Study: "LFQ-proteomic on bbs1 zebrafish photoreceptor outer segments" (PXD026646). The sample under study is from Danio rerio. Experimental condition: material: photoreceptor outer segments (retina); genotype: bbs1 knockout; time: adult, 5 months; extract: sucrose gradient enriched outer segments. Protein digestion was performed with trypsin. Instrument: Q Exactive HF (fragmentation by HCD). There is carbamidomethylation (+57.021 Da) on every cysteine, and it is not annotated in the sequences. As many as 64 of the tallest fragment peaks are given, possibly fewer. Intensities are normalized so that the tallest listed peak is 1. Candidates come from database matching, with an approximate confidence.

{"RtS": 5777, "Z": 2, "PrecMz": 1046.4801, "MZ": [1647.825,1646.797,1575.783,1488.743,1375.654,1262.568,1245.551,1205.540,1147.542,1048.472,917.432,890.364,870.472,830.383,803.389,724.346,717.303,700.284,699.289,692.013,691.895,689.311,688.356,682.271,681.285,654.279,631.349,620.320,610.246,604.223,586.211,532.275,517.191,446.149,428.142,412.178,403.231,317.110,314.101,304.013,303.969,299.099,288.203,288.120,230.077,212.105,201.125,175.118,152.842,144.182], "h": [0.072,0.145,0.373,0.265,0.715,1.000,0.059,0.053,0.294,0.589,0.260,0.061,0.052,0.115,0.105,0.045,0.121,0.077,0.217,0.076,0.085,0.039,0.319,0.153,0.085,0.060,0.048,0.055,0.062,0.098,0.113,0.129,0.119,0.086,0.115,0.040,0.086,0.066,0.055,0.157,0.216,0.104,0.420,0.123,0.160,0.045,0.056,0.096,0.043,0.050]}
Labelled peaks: y1 at 175.118, y2 at 288.203, y3 at 403.231, y4 at 532.275, y5 at 631.349, y6 at 688.356, y7 at 803.389, y8 at 917.432, y9 at 1048.472, y10 at 1147.542, y11 at 1262.568, y12 at 1375.654, y13 at 1488.743, y14 at 1575.783, y15 at 1646.797, b2 at 230.077, b3 at 317.110, b4 at 446.149, b5 at 517.191, b6 at 604.223, b7 at 717.303, b8 at 830.383, y11-NH3 at 1245.551, b3-H2O at 299.099, b4-H2O at 428.142, b6-H2O at 586.211, b7-H2O at 699.289, b7-NH3 at 700.284, a7 at 689.311, internal SL at 201.125, internal SEA at 288.120
Candidates:
* NDSEASLIDVMNDGVEDLR (confidence 99%)
Modifications: none; Calculated mass: 2090.9426 Da; Intensity explained: 82%; Organism: Danio rerio; Order not fixed by the main ion series: N1-D2